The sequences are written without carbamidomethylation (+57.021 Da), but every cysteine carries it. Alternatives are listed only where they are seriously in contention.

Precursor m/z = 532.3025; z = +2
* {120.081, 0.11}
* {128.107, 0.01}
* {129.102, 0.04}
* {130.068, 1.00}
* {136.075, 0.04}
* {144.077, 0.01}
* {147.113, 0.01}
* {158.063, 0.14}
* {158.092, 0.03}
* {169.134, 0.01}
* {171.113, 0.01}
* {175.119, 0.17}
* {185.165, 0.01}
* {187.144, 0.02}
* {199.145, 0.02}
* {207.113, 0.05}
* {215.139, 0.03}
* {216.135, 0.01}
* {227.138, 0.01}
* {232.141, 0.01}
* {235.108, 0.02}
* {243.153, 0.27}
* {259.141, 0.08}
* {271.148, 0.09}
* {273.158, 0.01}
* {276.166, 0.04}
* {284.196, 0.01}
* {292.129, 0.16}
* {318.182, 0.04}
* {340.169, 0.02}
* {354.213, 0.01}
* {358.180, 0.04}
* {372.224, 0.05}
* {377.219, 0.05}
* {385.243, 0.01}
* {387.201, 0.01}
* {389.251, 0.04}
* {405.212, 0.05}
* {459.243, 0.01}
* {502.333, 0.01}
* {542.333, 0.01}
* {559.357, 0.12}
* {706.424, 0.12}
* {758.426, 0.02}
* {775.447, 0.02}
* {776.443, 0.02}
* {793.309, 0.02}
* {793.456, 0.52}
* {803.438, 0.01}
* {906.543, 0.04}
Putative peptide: [Delta:H(2)C(2)]-MLSFGLLTR (prob. 0.90)
Modified residues: an acetaldehyde adduct on the N-terminus
Calculated monoisotopic mass: 1062.5896 Da
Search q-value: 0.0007
Organism: Treponema denticola
Peaks accounted for:
* {120.081, 0.11} "F immonium"
* {128.107, 0.01} "?"
* {129.102, 0.04} "?"
* {130.068, 1.00} "a1"
* {136.075, 0.04} "?"
* {144.077, 0.01} "?"
* {147.113, 0.01} "?"
* {158.063, 0.14} "b1"
* {158.092, 0.03} "y1-NH3"
* {169.134, 0.01} "?"
* {171.113, 0.01} "internal GL"
* {175.119, 0.17} "y1"
* {185.165, 0.01} "?"
* {187.144, 0.02} "internal LT-CO"
* {199.145, 0.02} "?"
* {207.113, 0.05} "internal SF-CO"
* {215.139, 0.03} "internal LT"
* {216.135, 0.01} "?"
* {227.138, 0.01} "?"
* {232.141, 0.01} "?"
* {235.108, 0.02} "internal SF"
* {243.153, 0.27} "a2"
* {259.141, 0.08} "y2-NH3"
* {271.148, 0.09} "b2"
* {273.158, 0.01} "?"
* {276.166, 0.04} "y2"
* {284.196, 0.01} "internal GLL"
* {292.129, 0.16} "internal SFG"
* {318.182, 0.04} "internal FGL"
* {340.169, 0.02} "b3-H2O"
* {354.213, 0.01} "?"
* {358.180, 0.04} "b3"
* {372.224, 0.05} "y3-NH3"
* {377.219, 0.05} "?"
* {385.243, 0.01} "internal GLLT"
* {387.201, 0.01} "?"
* {389.251, 0.04} "y3"
* {405.212, 0.05} "internal LSFG"
* {459.243, 0.01} "?"
* {502.333, 0.01} "y4"
* {542.333, 0.01} "y5-NH3"
* {559.357, 0.12} "y5"
* {706.424, 0.12} "y6"
* {758.426, 0.02} "?"
* {775.447, 0.02} "y7-H2O"
* {776.443, 0.02} "?"
* {793.309, 0.02} "?"
* {793.456, 0.52} "y7"
* {803.438, 0.01} "?"
* {906.543, 0.04} "y8"

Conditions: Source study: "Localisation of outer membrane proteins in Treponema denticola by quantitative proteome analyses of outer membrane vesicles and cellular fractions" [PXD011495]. Taxonomy: Treponema denticola ATCC 35405. Experimental condition: strain: ATCC 35405. The proteins underwent trypsin digestion. Analysis was carried out on Q Exactive.